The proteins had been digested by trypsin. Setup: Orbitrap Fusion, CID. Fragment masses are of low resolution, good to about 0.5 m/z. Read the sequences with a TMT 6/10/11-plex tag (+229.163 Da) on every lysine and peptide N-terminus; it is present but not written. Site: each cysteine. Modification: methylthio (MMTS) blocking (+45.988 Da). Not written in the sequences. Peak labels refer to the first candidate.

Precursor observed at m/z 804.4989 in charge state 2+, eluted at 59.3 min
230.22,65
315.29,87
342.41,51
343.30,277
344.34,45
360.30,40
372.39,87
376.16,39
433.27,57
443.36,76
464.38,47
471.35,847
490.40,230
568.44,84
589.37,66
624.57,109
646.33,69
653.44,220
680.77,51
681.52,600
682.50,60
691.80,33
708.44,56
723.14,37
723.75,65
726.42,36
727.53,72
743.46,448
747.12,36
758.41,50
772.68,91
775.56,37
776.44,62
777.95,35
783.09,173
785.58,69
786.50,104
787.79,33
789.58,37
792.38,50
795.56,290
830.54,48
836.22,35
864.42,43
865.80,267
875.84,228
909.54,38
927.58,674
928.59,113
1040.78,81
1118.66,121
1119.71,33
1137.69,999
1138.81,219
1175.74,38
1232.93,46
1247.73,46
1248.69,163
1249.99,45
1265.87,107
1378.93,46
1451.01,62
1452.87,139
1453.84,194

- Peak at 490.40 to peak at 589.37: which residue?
  Gap of 98.97 observed, consistent with residue mass 99.07 for valine (V).

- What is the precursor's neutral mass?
  1606.983 Da = 2 × (m/z − 1.00728).

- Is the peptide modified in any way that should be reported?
  No.

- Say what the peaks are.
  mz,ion
433.27,y2+ +GK
490.40,y3+ +G
589.37,y4+ +V
646.33,y5+ +G
743.46,y6+ +P
372.39,y6++
830.54,y7+ +S
927.58,y8+ +P
464.38,y8++
1040.78,y9+ +L
1137.69,y10+ +P
1265.87,y11+ +Q
343.30,b1+ +L
471.35,b2+ +Q
568.44,b3+ +P
681.52,b4+ +L
1118.66,b9+
1175.74,b10+ +G
726.42,y6-NH3+
909.54,y8-H2O+
1247.73,y11-H2O+
1248.69,y11-NH3+
624.57,y11-H2O++
315.29,a1+
443.36,a2+
653.44,a4+
795.56,precursor-H2O++
682.50,b4+ iso1
928.59,y8+ iso1
1138.81,y10+ iso1

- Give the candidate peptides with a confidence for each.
  #1 LQPLPSPGVGGK, probability 0.99

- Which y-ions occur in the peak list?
  y2, y3, y4, y5, y6, y7, y8, y9, y10 and y11.

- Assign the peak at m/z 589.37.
  Peak m/z 589.37 -> y4+: the last 4 residues (VGGK), charge 1+.

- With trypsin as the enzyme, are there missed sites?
  None present.

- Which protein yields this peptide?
  Collagen alpha-3(VI) chain (COL6A3, P12111), residues 1220 to 1231.